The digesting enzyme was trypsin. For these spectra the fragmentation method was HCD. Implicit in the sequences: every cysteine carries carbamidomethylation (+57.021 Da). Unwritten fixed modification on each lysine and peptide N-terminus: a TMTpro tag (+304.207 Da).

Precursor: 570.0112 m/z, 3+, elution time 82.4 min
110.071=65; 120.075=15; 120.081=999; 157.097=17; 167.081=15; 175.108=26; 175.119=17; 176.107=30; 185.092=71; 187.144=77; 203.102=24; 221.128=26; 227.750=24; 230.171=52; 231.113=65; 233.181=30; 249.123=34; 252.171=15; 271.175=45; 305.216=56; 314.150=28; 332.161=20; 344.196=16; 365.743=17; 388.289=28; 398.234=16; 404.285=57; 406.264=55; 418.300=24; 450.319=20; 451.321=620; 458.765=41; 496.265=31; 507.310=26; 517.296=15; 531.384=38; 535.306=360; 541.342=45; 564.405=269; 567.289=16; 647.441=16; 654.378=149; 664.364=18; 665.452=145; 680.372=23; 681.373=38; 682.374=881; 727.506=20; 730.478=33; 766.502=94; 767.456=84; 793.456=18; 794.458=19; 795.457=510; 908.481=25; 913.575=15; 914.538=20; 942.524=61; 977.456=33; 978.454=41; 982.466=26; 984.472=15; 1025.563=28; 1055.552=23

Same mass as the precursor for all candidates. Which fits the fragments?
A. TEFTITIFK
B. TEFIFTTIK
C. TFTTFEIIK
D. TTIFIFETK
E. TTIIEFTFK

Candidate B, TEFIFTTIK. Ion matches (b and y): 4 for A, 10 for B, 4 for C, 4 for D and 3 for E.

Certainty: almost certain, 99%
Assignments: {"120.08": "F immonium", "682.37": "b3", "451.32": "y1", "795.46": "b4", "535.31": "b2", "564.41": "y2", "654.38": "a3", "665.45": "y3", "766.50": "y4", "185.09": "internal-TT-H2O", "231.11": "internal-FT-H2O", "942.52": "b5", "305.22": "whole tag", "406.26": "b1", "249.12": "internal-FT", "1025.56": "b6-H2O", "175.11": "internal-TT-CO", "221.13": "internal-FT-CO", "507.31": "a2", "203.10": "internal-TT", "914.54": "a5", "664.36": "b3-H2O", "647.44": "y3-H2O", "517.30": "b2-H2O", "913.58": "y5"}